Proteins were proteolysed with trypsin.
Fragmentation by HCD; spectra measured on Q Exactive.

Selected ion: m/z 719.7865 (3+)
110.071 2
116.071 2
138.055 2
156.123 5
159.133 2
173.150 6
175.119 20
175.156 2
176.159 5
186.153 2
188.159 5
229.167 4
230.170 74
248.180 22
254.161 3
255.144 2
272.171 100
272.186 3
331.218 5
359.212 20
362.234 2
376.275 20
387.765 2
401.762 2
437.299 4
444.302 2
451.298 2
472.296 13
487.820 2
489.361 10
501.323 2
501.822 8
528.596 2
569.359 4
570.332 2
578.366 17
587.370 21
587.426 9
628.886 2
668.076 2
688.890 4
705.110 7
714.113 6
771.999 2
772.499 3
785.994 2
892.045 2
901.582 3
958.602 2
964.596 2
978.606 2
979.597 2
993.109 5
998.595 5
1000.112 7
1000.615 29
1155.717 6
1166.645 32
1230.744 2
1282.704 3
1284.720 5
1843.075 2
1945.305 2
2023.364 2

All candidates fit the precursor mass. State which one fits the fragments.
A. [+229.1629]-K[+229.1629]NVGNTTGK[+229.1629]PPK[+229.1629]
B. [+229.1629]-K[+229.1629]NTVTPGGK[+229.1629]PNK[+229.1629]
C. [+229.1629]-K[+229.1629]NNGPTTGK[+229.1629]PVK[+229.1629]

B, sequence [+229.1629]-K[+229.1629]NTVTPGGK[+229.1629]PNK[+229.1629].

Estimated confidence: secure, 99%
Fragment ions: whole tag = 230.170; y1 = 376.275; b3++ = 401.762; b4++ = 451.298; y5++ = 501.323; b5++ = 501.822; y3-H2O = 569.359; y7++ = 578.366; y3 = 587.370; b1 = 587.426; y8++ = 628.886; p-NH3+++ = 714.113; b9++ = 785.994; b4 = 901.582; y7 = 1155.717